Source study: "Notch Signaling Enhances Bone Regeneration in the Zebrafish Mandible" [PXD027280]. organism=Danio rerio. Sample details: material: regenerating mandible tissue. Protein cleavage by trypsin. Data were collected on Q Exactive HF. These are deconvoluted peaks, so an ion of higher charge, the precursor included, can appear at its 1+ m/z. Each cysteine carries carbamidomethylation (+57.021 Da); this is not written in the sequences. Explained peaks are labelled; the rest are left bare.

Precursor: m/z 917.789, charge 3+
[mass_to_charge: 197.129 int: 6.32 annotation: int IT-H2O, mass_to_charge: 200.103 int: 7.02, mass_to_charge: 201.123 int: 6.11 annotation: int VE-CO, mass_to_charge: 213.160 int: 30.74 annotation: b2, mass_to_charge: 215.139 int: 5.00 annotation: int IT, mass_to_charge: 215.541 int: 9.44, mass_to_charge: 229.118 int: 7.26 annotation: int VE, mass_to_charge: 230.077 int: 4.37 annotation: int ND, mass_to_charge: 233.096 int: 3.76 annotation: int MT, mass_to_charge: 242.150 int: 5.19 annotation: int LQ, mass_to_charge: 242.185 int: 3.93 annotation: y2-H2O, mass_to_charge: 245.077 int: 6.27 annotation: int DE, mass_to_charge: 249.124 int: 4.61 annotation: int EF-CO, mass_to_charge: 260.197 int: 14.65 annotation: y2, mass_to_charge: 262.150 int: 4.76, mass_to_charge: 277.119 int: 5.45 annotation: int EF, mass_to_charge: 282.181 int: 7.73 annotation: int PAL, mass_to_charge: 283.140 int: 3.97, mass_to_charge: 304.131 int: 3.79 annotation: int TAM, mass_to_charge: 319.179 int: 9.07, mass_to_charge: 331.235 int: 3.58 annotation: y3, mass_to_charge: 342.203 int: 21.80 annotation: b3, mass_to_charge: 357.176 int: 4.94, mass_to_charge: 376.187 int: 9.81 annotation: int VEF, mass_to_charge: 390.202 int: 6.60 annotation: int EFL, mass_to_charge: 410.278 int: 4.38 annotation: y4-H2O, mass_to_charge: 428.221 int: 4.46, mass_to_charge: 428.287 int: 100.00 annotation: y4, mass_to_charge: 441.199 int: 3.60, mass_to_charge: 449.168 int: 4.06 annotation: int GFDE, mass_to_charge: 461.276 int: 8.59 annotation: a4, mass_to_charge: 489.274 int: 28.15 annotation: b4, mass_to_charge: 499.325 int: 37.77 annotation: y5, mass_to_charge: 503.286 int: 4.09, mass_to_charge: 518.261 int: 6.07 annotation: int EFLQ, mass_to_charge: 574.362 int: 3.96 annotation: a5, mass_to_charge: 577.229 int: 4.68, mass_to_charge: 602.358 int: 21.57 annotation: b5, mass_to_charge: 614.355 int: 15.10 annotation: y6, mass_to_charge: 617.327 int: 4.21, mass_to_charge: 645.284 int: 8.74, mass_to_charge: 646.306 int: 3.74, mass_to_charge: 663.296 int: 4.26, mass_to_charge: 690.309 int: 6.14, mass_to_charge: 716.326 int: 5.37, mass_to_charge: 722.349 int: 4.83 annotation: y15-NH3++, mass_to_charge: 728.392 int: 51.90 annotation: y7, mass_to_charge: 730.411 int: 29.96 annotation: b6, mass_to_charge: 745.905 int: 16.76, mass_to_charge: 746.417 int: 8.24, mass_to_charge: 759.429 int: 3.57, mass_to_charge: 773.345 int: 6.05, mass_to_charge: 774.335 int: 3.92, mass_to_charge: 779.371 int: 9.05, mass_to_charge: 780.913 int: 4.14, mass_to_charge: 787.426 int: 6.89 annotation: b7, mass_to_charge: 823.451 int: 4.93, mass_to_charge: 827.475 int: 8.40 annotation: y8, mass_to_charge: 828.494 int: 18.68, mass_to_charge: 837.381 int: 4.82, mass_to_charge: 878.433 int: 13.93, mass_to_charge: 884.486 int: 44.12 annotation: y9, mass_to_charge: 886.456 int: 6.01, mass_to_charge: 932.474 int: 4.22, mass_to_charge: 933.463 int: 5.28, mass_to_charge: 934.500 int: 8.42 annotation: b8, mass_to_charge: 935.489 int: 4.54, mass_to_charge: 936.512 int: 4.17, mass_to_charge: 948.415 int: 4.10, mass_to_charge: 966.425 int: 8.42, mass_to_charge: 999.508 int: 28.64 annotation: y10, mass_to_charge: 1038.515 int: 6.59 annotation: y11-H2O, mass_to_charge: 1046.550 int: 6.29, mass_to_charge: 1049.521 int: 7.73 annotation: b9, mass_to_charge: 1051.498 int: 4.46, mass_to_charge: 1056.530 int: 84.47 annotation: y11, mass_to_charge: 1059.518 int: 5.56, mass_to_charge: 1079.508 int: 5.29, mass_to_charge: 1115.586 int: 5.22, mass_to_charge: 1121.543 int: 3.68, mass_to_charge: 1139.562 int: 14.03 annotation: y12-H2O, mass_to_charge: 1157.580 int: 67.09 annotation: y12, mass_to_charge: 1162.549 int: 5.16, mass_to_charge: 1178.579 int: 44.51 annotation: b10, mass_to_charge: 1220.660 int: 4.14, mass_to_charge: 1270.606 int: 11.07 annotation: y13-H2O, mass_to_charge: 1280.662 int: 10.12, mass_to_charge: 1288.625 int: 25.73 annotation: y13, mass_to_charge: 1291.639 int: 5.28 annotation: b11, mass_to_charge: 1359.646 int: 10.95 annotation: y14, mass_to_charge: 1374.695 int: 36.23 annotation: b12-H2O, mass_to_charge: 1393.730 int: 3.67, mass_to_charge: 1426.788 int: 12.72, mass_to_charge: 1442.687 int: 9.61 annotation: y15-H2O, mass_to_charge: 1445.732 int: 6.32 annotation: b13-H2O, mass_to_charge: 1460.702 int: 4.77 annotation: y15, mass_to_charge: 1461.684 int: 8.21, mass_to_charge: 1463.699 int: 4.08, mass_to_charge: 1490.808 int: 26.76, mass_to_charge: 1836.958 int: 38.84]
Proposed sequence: IVEFLQGFDEITAMTGDGVNDAPALK, 99%
PTMs: none
Explained intensity: 71%
Cleavages seen: 23 of 25
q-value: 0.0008